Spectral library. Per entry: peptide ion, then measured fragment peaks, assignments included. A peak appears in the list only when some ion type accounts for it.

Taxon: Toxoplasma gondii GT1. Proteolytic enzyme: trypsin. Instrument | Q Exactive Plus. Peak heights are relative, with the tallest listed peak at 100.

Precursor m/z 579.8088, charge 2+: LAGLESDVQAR
84.045 3 imm E-H2O
86.097 100 imm L/I
101.071 3 imm Q
102.055 5 imm E
143.118 15 int. GL-CO
157.133 32 a2
171.113 15 int. GL
175.119 17 y1
185.128 27 b2
242.150 34 b3
246.156 7 y2
300.155 2 int. GLE
327.239 11 a4
355.232 2 b4
371.191 2 int. AGLE
374.213 8 y3
473.282 18 y4
588.311 10 y5
675.341 33 y6
804.383 41 y7
917.458 5 y8
974.486 32 y9
1045.524 8 y10
ID confidence: confident, 99%

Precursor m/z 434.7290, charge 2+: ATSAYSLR
74.061 35 imm T
86.097 94 imm L/I
136.075 74 imm Y
145.097 74 a2
155.081 22 b2-H2O
173.092 51 b2
175.119 52 y1
242.113 23 b3-H2O
375.234 34 y3
538.297 69 y4
609.336 31 y5
696.365 100 y6
ID confidence: confident, 99%

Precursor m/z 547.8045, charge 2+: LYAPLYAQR
84.045 10 imm Q-NH3
86.097 83 imm L/I
101.071 3 imm Q
136.076 59 imm Y
141.102 4 int. AP-CO
169.097 7 int. AP
175.118 17 y1
183.149 16 int. PL-CO
211.143 10 int. PL
249.159 100 a2
277.154 60 b2
282.179 2 int. APL
286.151 2 y2-NH3
348.193 3 b3
374.210 49 y3
409.726 2 y7^2
491.267 5 y8^2
537.277 29 y4
650.363 20 y5
730.386 7 y6-NH3
747.413 88 y6
818.451 55 y7
981.499 8 y8
ID confidence: confident, 99%